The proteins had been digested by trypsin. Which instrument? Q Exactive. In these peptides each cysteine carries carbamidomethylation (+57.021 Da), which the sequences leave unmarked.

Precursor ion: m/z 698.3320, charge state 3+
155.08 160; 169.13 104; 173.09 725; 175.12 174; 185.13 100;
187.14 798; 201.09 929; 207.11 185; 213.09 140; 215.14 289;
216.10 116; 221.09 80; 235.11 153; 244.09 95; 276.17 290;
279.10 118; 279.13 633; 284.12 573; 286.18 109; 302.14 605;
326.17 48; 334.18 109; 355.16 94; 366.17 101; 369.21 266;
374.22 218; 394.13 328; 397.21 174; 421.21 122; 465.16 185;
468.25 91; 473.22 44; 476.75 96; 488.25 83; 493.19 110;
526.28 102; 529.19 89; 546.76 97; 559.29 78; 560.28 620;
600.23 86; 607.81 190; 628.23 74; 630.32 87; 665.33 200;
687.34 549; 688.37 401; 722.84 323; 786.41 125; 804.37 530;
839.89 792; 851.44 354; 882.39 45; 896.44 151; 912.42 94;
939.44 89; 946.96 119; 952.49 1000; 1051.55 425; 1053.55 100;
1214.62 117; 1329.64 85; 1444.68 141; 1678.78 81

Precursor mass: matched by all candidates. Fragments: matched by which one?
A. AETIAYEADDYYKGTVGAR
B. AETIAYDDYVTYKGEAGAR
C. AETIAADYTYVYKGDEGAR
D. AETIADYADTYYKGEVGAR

AETIAYDDYVTYKGEAGAR, listed as B.

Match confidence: confident
Ions assigned: a2 173.09, y1 175.12, internal IA 185.13, internal TI-CO 187.14, b2 201.09, internal AY-CO 207.11, internal TI 215.14, internal AY 235.11, internal YD 279.10, b3-H2O 284.12, internal TIA 286.18, b3 302.14, y4 374.22, internal YDD 394.13, b4-H2O 397.21, internal AYDD 465.16, b5-H2O 468.25, y9 2+ 476.75, internal DDYV 493.19, y10 2+ 526.28, y6 560.28, y11 2+ 607.81, y12 2+ 665.33, y7 688.37, y13 2+ 722.84, y14 2+ 804.37, y15 2+ 839.89, y8 851.44, y16 2+ 896.44, y17 2+ 946.96, y9 952.49, y10 1051.55, y11 1214.62, y12 1329.64, y13 1444.68, y15 1678.78
Looks chimeric with: FPDLAHSGSPTAQVGAAPDTR [z=3] - y2 276.17, y4 488.25, y5 559.29, y6 630.32, y7 687.34, y8 786.41, b9 912.42